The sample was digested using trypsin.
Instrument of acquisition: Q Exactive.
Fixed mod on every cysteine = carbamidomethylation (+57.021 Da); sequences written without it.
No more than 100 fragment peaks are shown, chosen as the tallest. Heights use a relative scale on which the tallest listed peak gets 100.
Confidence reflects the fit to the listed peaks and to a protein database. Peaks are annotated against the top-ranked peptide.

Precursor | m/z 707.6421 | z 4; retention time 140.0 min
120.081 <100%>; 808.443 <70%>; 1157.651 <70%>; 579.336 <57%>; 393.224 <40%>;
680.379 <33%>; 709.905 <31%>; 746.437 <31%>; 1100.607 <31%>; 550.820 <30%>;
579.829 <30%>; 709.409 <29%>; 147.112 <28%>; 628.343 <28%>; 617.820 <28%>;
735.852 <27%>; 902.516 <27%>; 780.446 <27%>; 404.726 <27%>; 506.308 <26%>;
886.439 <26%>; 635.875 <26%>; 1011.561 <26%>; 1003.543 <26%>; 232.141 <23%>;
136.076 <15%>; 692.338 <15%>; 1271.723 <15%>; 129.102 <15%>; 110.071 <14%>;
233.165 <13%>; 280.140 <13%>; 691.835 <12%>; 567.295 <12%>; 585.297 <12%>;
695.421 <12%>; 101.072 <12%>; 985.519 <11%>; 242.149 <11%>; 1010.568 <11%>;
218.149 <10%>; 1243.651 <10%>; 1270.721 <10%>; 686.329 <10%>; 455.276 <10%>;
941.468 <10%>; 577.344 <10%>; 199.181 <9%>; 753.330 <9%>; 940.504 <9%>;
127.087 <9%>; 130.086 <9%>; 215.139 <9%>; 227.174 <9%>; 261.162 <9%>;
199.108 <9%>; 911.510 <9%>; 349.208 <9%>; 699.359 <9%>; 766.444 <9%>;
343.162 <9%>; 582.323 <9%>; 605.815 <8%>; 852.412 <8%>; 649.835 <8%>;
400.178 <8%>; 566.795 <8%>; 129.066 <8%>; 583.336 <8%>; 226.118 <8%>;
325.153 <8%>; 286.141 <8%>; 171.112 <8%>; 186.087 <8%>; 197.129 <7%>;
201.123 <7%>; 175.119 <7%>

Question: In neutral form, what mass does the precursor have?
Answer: 2826.539 Da, i.e. (m/z − 1.00728) × 4.

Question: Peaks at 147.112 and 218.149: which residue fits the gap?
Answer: It works out to 71.037, which fits alanine (A) (residue mass 71.037).

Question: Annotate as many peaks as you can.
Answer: 147.112: y1 +K | 218.149: y2 +A | 746.437: y7 | 902.516: y9 +GV | 550.820: y11²⁺ +PT | 1157.651: y12 +G | 579.336: y12²⁺ | 1270.721: y13 +L | 635.875: y13²⁺ | 709.409: y14²⁺ +F | 911.510: y18²⁺ | 1010.568: y20²⁺ +PT | 129.066: b2 +AG | 242.149: b3 +L | 455.276: b5 +GR | 680.379: b7 +PQ | 808.443: b8 +Q | 404.726: b8²⁺ | 129.102: y1-H2O | 130.086: y1-NH3 | 201.123: y2-NH3 | 566.795: b12-H2O²⁺ | 567.295: b12-NH3²⁺ | 101.072: a2 | 780.446: a8 | 171.112: int(GL) | 199.108: int(PT) | 226.118: int(PQ) | 233.165: int(FL-CO) | 261.162: int(FL) | 343.162: int(PTGS) | 120.081: Imm-F | 709.905: y14²⁺ 13C | 1271.723: y13 13C

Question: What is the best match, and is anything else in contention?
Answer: AGLGRPQQPTGSFLFLGPTGVGKTELAK [99%]

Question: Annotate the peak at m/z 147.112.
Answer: m/z 147.112 is due to y1, that is, the last residue (K), charge 1+.

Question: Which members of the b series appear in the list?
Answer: b2, b3, b5, b7 and b8.